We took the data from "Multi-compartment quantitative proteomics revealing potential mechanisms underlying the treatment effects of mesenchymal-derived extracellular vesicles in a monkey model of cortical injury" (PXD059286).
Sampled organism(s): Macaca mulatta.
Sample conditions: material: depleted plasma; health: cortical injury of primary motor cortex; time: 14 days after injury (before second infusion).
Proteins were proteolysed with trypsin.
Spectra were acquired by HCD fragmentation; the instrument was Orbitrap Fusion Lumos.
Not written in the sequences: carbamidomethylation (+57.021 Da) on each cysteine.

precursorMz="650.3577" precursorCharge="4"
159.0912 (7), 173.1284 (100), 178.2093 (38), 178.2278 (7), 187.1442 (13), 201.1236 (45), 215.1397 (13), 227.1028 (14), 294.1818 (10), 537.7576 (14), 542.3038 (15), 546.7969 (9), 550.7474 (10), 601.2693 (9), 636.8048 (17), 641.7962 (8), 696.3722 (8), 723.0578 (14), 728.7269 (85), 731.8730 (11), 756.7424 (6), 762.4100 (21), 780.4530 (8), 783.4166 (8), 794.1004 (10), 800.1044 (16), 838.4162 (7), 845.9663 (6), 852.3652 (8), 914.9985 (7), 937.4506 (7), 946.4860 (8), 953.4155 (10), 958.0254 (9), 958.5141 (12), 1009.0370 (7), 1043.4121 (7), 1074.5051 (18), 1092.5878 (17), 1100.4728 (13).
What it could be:
1) TVLTPATSHMGSVTIRIPANKEFK: 90%
Precursor error: +0.7 ppm
Peaks accounted for:
159.0912 (7) = unknown, 173.1284 (100) = a2+, 178.2093 (38) = unknown, 178.2278 (7) = unknown, 187.1442 (13) = LT-CO internal, 201.1236 (45) = b2+, 215.1397 (13) = LT internal, 227.1028 (14) = unknown, 294.1818 (10) = y2+, 537.7576 (14) = unknown, 542.3038 (15) = unknown, 546.7969 (9) = unknown, 550.7474 (10) = unknown, 601.2693 (9) = unknown, 636.8048 (17) = unknown, 641.7962 (8) = unknown, 696.3722 (8) = y19+++, 723.0578 (14) = unknown, 728.7269 (85) = y20+++, 731.8730 (11) = unknown, 756.7424 (6) = unknown, 762.4100 (21) = y21+++, 780.4530 (8) = y14++, 783.4166 (8) = unknown, 794.1004 (10) = unknown, 800.1044 (16) = y22+++, 838.4162 (7) = unknown, 845.9663 (6) = y15++, 852.3652 (8) = unknown, 914.9985 (7) = unknown, 937.4506 (7) = unknown, 946.4860 (8) = unknown, 953.4155 (10) = unknown, 958.0254 (9) = y17++, 958.5141 (12) = unknown, 1009.0370 (7) = unknown, 1043.4121 (7) = unknown, 1074.5051 (18) = unknown, 1092.5878 (17) = y20++, 1100.4728 (13) = unknown.